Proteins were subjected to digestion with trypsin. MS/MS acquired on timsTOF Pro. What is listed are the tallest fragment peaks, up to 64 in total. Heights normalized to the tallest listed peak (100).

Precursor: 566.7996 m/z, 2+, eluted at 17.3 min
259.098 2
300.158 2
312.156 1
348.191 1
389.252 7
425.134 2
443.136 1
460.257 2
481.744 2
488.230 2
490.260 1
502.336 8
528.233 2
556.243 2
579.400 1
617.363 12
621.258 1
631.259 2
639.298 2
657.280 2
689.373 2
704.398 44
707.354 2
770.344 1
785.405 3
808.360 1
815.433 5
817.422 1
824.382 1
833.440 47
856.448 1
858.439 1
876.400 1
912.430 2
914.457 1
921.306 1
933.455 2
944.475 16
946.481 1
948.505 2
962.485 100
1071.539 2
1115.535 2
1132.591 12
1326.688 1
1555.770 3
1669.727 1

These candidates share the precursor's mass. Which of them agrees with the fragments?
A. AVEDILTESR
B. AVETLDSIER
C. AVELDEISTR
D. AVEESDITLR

D
Number of matched b and y ions: 4 for A, 4 for B, 4 for C and 9 for D.

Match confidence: almost certain, 99%
Peak annotations:
| m/z | ion |
|---|---|
| 300.158 | b3 |
| 389.252 | y3 |
| 481.744 | y8^2+ |
| 502.336 | y4 |
| 617.363 | y5 |
| 631.259 | b6 |
| 704.398 | y6 |
| 815.433 | y7-H2O |
| 833.440 | y7 |
| 944.475 | y8-H2O |
| 962.485 | y8 |
| 1132.591 | prec |